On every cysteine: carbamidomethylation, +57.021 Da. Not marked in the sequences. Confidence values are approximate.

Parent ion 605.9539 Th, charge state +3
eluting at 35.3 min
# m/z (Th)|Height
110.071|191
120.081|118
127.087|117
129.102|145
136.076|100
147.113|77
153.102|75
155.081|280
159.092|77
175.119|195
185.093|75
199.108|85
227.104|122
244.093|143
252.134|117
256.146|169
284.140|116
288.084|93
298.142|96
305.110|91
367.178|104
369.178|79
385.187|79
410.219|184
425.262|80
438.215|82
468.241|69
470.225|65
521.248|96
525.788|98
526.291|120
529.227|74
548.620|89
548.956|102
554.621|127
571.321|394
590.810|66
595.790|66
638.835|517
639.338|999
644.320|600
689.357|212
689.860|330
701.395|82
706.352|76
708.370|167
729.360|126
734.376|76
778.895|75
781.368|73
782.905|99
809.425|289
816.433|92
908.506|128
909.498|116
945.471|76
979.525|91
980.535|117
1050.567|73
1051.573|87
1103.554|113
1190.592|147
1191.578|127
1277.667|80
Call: GDDQLPSGTEDYIHIR (confidence 99%)
Modified residues: none | Chemical formula: C77H118N22O29 | Share of listed intensity explained: 19% | Bonds covered: 8 of 15 | Residues the ladder does not order: G1-D3, Q4-L5, G8-T9, D11-I13, H14-I15
Fragment assignments: imm. H = 110.07, imm. Y = 136.08, y1 = 175.12, b3 = 288.08, y3 = 425.26, b5 = 529.23, y10^2 = 595.79, y11^2 = 644.32, y6 = 816.43, y7 = 945.47, y9 = 1103.55, y10 = 1190.59

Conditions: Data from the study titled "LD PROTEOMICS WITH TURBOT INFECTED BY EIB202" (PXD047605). Species of origin: Scophthalmus maximus. Protease: trypsin. Instrument: Q Exactive HF, HCD.